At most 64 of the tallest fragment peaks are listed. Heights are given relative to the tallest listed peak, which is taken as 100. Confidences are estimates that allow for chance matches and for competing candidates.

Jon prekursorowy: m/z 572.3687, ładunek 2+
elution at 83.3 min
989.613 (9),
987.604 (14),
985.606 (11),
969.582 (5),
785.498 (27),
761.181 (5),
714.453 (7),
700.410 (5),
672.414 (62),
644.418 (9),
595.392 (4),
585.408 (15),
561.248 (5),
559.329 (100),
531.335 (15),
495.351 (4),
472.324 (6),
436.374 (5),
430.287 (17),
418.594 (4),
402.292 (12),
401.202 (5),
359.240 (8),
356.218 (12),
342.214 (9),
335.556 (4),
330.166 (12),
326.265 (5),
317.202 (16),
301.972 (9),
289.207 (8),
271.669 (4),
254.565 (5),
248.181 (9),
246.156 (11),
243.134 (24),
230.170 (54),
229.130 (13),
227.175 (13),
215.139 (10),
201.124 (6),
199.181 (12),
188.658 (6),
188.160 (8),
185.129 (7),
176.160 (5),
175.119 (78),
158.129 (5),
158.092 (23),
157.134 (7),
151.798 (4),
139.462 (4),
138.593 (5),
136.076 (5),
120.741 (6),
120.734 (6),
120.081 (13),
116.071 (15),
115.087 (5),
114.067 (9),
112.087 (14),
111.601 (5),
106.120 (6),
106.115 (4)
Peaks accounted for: 175.119 y1; 246.156 y2; 359.240 y3; 472.324 y4; 585.408 y5; 714.453 y6; 317.202 b1; 430.287 b2; 559.329 b3; 672.414 b4; 785.498 b5; 158.092 y1-NH3; 229.130 y2-NH3; 342.214 y3-NH3; 289.207 a1; 402.292 a2; 531.335 a3; 644.418 a4; 157.134 int. LA-CO; 185.129 int. LA; 199.181 int. IL-CO; 215.139 int. LE-CO; 227.175 int. IL; 243.134 int. LE; 356.218 int. LEI; 112.087 immonium R-NH3; 230.170 whole tag
Best hit: (+229.16)-SLEILLAR
Match confidence: 99%
Mods: a TMT 6/10/11-plex tag on the N-terminus | Molecular formula: C49[13C]4H95N12[15N]O14 | Error: +0.2 ppm | Cleavages seen: 7 of 7 | Source protein: Enhancer of mRNA-decapping protein 4 homolog (Ge-1, Q9VKK1) | Residues: 1177-1184 | Observed mass: 1142.723 Da | Order not fixed by the main ion series: none

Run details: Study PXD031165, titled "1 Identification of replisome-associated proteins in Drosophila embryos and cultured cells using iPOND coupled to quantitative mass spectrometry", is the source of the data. The analysed material came from Drosophila melanogaster. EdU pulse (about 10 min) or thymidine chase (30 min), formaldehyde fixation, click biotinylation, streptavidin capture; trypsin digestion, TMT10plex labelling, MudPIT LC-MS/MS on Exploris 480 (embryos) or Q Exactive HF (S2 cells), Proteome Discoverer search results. Sample details: material: whole embryos; time: 3-5 h after egg laying (post-MZT); extract: iPOND streptavidin pull-down of EdU-labelled nascent chromatin; multiplexed conditions: EdU pulse and thymidine chase replicates. Digestion: trypsin. How were the ions fragmented? By HCD.